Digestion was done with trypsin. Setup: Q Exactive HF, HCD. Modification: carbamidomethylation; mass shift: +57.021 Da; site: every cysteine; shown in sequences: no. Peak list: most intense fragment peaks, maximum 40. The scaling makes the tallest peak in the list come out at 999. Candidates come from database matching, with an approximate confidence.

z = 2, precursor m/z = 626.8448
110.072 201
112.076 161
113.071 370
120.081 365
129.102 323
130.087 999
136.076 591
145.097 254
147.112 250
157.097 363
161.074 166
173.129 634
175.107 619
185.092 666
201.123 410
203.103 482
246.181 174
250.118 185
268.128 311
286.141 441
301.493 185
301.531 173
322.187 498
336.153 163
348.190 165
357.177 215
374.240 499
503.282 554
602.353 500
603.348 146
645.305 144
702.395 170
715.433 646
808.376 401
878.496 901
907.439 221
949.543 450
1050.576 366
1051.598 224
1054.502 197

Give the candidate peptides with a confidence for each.
TTTAYLVEGGLK [0.99]

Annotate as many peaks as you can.
147.112 -> y1, 374.240 -> y4, 503.282 -> y5, 602.353 -> y6, 715.433 -> y7, 878.496 -> y8, 949.543 -> y9, 1050.576 -> y10, 203.103 -> b2, 129.102 -> y1-H2O, 130.087 -> y1-NH3, 185.092 -> b2-H2O, 286.141 -> b3-H2O, 357.177 -> b4-H2O, 175.107 -> a2, 336.153 -> internal-TAY, 348.190 -> internal-AYL, 136.076 -> imm. Y

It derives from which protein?
UDP-N-acetylmuramoyl-L-alanyl-D-glutamate--2,6-diaminopimelate ligase (murE, A0ABY6I3T1), residues 174 to 185.

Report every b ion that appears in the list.
b2.

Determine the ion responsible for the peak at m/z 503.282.
The signal at m/z 503.282 is annotated y5: the last 5 residues (EGGLK), charge 1+.